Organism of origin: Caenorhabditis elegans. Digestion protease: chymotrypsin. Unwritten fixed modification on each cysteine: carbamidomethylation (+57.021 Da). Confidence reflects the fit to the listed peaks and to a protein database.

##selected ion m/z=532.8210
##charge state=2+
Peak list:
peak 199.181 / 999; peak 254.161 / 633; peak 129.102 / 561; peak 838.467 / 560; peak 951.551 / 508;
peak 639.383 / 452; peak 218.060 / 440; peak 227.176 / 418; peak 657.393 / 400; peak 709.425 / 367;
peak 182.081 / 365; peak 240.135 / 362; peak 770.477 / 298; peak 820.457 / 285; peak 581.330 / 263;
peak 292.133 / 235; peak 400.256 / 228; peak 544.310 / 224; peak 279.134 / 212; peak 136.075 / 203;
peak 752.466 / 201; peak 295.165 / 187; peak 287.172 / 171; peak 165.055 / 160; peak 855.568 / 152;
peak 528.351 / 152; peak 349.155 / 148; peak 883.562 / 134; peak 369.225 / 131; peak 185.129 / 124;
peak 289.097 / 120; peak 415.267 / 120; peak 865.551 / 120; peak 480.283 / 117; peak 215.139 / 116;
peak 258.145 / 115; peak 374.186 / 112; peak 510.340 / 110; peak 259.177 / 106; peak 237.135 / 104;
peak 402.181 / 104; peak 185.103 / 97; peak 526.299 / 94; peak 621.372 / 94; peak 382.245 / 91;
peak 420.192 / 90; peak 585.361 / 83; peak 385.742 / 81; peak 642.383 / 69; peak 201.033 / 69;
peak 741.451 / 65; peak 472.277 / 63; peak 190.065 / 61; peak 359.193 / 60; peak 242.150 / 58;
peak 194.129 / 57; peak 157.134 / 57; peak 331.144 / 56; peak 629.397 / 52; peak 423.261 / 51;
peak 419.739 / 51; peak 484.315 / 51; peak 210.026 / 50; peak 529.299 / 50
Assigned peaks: 182.081 is y1 +Y, 295.165 is y2 +L, 423.261 is y3 +K, 480.283 is y4 +G, 581.330 is y5 +T, 709.425 is y6 +K, 838.467 is y7 +E, 419.739 is y7++, 951.551 is y8 +L, 227.176 is b2 +IL, 484.315 is b4 +EK, 585.361 is b5 +T, 642.383 is b6 +G, 770.477 is b7 +K, 385.742 is b7++, 883.562 is b8 +L, 820.457 is y7-H2O, 752.466 is b7-H2O, 865.551 is b8-H2O, 199.181 is a2, 855.568 is a8, 240.135 is int(EK-H2O), 258.145 is int(EK), 287.172 is int(KTG), 359.193 is int(EKT), 400.256 is int(TGKL), 415.267 is int(KTGK), 472.277 is int(LEKT), 136.075 is immonium Y
Candidate: ILEKTGKLY
Estimated confidence: firm, 99%
Chemical formula: C50H85N11O14; Precursor mass error: -0.3 ppm; Bond coverage: 8 of 8; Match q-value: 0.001; Species: Caenorhabditis elegans; Order taken from the database: none